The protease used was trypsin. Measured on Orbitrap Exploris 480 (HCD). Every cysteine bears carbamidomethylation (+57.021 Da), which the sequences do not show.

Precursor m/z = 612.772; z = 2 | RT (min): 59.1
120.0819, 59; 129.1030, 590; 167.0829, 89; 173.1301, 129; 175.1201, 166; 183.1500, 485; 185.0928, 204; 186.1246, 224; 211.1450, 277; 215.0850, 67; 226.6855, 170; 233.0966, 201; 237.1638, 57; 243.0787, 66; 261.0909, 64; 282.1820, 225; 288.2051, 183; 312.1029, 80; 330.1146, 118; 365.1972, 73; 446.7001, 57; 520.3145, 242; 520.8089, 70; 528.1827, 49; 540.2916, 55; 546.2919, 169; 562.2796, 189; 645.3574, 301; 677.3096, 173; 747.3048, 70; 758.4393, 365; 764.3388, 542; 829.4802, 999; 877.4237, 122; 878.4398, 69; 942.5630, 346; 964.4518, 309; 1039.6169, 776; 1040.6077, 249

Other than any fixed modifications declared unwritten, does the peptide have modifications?
None.

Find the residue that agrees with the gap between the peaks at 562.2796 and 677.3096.
The gap equals 115.0300 and corresponds to aspartate (D), which has a residue mass of 115.0269.

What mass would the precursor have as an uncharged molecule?
The neutral mass is 1223.529 Da, from (m/z − 1.00728) × 2.

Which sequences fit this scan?
EMSLSDCLNR
Probability correct: 99%

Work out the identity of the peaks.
{"175.1201": "y1+", "562.2796": "y4+", "677.3096": "y5+", "764.3388": "y6+", "877.4237": "y7+", "964.4518": "y8+", "261.0909": "b2+", "747.3048": "y6-NH3+", "243.0787": "b2-H2O+", "330.1146": "b3-H2O+", "233.0966": "a2+"}